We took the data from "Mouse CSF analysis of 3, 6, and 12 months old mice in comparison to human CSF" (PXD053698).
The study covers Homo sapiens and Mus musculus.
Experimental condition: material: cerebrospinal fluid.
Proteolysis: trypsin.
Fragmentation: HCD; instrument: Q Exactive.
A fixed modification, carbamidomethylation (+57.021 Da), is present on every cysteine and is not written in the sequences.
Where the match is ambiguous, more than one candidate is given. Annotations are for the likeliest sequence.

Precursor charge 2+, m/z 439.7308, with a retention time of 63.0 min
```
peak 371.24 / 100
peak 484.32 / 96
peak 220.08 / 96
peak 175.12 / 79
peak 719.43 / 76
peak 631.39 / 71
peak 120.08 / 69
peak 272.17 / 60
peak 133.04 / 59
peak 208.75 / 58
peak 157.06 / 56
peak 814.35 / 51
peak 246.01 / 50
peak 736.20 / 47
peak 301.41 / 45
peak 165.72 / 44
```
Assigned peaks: 175.12: y1 +R | 272.17: y2 +P | 371.24: y3 +V | 484.32: y4 +I | 631.39: y5 +F | 133.04: a1 | 220.08: a2 | 120.08: F immonium
Candidates: {"CSFIVPR": "99%"}
Modified residues: only the fixed ones | Elemental formula: C39H63N11O10S | Calculated mass: 877.4480 Da | Mass error: -1.1 ppm | Explained intensity: 60% | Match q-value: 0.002 | Taxon: Mus musculus | Termini: one end was not made by the enzyme